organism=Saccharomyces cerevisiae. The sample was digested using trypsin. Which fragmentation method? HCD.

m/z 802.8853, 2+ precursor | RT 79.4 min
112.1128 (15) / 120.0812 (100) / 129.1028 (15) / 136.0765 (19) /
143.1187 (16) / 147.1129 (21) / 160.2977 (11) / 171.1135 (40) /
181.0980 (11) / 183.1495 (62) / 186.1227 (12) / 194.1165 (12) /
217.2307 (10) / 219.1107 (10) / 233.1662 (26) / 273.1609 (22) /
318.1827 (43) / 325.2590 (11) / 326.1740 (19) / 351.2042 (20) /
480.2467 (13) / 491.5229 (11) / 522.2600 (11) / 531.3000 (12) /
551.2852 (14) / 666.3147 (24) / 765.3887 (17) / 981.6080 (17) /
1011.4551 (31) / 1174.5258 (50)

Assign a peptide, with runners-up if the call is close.
VAFLYDMVDAEGFK (probable)

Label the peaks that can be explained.
120.0812: imm. F, 129.1028: y1-H2O, 136.0765: imm. Y, 143.1187: a2, 147.1129: y1, 171.1135: b2, 318.1827: b3, 351.2042: y3, 480.2467: y4, 551.2852: y5, 666.3147: y6, 765.3887: y7, 1011.4551: y9, 1174.5258: y10

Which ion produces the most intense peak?
What appears at m/z 120.0812 is imm. F, namely the immonium ion of phenylalanine.

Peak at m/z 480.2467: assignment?
Ion: y4. m/z: 480.2467. Corresponds to the last 4 residues (EGFK), charge 1+.